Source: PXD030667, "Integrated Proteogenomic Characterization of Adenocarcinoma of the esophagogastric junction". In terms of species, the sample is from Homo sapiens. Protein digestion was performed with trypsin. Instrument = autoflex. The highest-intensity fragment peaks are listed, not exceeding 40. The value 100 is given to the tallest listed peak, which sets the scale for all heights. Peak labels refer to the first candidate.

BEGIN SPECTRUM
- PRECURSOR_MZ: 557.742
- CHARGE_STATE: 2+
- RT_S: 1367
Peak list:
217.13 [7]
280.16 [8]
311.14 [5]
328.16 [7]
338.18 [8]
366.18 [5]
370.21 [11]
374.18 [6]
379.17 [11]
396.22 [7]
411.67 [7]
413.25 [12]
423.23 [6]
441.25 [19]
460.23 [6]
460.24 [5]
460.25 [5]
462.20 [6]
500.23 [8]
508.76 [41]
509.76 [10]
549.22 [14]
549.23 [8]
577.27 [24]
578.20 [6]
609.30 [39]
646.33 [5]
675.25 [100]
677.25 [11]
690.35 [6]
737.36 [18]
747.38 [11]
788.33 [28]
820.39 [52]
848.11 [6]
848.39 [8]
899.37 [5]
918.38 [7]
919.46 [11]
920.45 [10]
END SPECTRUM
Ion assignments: y(2) = 338.18, y(5) = 609.30, y(6) = 737.36, y(7) = 918.38, y(7)-H3PO4 = 820.39, y(8)-H3PO4 = 919.46, y(8)-H3PO4 2+ = 460.24, b(3)-H3PO4 = 280.16, parent-H3PO4 2+ = 508.76, parent-NH3 2+ = 549.23
Top candidate: PVT(ph)QGDVYR
Confidence: 99%
PTMs: phosphorylation on T3
Calculated mass: 1113.4856 Da
Cleavages seen: 4 of 8
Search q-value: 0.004
Organism: Homo sapiens
Observed mass: 1113.469 Da
Order not shown by the fragments: P1-V2, G5-V7, Y8-R9